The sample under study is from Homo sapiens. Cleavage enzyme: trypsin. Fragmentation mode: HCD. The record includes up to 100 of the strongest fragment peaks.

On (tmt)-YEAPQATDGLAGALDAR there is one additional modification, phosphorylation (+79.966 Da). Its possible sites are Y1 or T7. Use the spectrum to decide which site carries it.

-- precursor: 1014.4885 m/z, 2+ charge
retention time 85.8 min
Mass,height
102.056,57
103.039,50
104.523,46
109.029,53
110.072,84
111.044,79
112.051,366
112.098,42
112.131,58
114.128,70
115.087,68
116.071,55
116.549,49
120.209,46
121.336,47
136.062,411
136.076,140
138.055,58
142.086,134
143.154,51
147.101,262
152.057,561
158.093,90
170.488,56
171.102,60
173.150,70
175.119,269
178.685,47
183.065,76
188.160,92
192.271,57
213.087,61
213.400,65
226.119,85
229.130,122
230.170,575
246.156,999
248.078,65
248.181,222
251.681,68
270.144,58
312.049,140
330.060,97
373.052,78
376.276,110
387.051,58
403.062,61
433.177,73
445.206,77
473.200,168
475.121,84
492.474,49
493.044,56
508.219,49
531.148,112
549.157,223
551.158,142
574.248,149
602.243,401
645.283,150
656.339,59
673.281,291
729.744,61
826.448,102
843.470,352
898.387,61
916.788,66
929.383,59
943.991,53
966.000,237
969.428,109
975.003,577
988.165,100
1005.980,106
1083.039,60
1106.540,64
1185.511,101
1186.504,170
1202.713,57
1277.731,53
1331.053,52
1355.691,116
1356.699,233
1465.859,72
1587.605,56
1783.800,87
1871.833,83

The peptide is (tmt)-Y(ph)EAPQATDGLAGALDAR; the site is Y1. The modification must be on Y1, not on T7, to fit b_1 at 473.200, b_2 at 602.243 and b_3 at 673.281.

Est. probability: 99%
Labelled peaks:
y_1: 175.12
y_2: 246.16
y_9: 843.47
y_14: 1355.69
b_1: 473.20
b_2: 602.24
b_3: 673.28
b_5: 898.39
b_6: 969.43
b_8: 1185.51
y_1-17: 158.09
y_2-17: 229.13
y_7-17: 656.34
y_9-17: 826.45
a_1: 445.21
a_2: 574.25
a_3: 645.28
precursor-17^2: 1005.98
immonium E: 102.06
immonium Y: 136.08
intact tag: 230.17